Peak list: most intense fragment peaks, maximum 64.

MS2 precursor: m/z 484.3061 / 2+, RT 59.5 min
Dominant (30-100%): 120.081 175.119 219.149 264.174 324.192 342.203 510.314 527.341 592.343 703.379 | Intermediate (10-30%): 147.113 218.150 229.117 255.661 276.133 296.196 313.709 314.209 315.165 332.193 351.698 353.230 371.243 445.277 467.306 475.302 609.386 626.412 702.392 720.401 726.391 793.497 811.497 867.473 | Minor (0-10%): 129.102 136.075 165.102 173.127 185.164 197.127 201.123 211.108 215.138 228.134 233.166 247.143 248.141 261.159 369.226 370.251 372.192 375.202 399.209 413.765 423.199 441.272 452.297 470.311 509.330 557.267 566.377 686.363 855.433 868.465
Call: (+27.99)-LSIVPVRR
Conf.: fairly high
PTMs: formylation on the N-terminus
Calculated mass: 966.5974 Da
Intensity explained: 51%
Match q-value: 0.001
Measured neutral mass: 966.598 Da
Peak identities: 175.119 y1 | 527.341 y4 | 264.174 y4^2 | 626.412 y5 | 313.709 y5^2 | 370.251 y6^2 | 413.765 y7^2 | 229.117 b2 | 342.203 b3 | 441.272 b4 | 793.497 b7 | 509.330 y4-18 | 510.314 y4-17 | 255.661 y4-17^2 | 609.386 y5-17 | 211.108 b2-18 | 324.192 b3-18 | 201.123 a2 | 314.209 a3 | 475.302 precursor-18^2 | 197.127 internal VP | 296.196 internal VPV | 353.230 internal PVR | 452.297 internal VPVR

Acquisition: Taxon: Mus musculus. Protein digestion was performed with trypsin. The mass spectrometer used for acquisition was Orbitrap Fusion.